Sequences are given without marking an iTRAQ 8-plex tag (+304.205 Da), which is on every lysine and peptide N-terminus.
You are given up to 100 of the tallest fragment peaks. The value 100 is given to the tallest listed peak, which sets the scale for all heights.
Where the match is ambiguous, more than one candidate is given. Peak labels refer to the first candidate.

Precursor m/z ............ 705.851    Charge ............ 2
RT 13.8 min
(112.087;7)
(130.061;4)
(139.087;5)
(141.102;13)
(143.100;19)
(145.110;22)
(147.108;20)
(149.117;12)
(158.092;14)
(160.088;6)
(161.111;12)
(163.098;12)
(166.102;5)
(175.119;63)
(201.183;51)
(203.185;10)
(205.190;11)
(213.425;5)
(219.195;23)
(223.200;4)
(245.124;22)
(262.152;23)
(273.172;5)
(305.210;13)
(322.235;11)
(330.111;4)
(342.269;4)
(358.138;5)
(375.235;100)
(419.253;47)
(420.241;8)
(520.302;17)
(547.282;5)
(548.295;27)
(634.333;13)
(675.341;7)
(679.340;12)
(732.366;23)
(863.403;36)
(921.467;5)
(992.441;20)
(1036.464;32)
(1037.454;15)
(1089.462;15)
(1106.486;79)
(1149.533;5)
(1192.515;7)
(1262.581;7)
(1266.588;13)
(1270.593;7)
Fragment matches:
175.119	y1 +R
262.152	y2 +S
375.235	y3 +L
547.282	y5 +GD
675.341	y7 +GA
732.366	y8 +G
863.403	y9 +M
992.441	y10 +E
419.253	b1 +N
548.295	b2 +E
679.340	b3 +M
1036.464	b8
1149.533	b9 +L
158.092	y1-NH3
245.124	y2-NH3
520.302	a2
112.087	R-NH3 immonium
305.210	whole tag
Proposed peptide: NEMGGAGDLSR
Certainty: very strong
Could also be: none found
Calculated monoisotopic mass: 1409.6876 Da
Bond coverage: 8 of 10

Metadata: Sample origin: Acanthochromis polyacanthus. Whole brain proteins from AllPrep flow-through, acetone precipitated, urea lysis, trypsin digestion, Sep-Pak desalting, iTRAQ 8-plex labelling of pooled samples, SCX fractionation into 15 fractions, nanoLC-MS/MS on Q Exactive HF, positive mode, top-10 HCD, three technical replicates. Experimental condition: material: whole brain; time: juvenile, 5 weeks old; extract: protein, tryptic peptides, SCX fractionated; mixed channels: control and elevated CO2 (short-term, long-term, inter-generational) for sensitive and tolerant parental phenotypes. The enzyme used for digestion was trypsin. Run on Q Exactive HF.